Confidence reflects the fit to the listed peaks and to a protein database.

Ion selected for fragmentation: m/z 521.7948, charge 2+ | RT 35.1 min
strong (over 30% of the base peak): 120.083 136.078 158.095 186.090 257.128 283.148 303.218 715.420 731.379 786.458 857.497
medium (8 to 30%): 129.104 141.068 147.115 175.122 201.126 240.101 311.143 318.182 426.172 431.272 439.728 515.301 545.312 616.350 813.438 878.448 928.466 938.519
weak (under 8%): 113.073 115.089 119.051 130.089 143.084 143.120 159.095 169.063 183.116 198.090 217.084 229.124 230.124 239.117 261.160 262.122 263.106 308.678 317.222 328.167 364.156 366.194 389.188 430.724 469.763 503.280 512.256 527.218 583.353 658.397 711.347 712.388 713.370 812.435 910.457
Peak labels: [(129.104, "y1-H2O"), (130.089, "y1-NH3"), (147.115, "y1"), (158.095, "a2"), (169.063, "b2-NH3"), (186.090, "b2"), (239.117, "b3-H2O"), (240.101, "b3-NH3"), (257.128, "b3"), (261.160, "y3"), (311.143, "b4-NH3"), (318.182, "y4"), (328.167, "b4"), (431.272, "y5"), (545.312, "y6"), (658.397, "y7"), (715.420, "y8"), (786.458, "y9"), (857.497, "y10")]
Sequence: NAAAGLNIGGGK
How sure: secure, 99%
Bond coverage: 9 of 11 | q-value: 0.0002 | Precursor neutral mass: 1041.575 Da | Residues whose order the peaks leave open: N1-A2

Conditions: Sample conditions: material: bacterial cells; medium: meat simulation medium; time: exponential growth phase. Digestion of the proteins employed trypsin. The peptide ions were fragmented by HCD; the mass spectrometer was Q Exactive HF-X.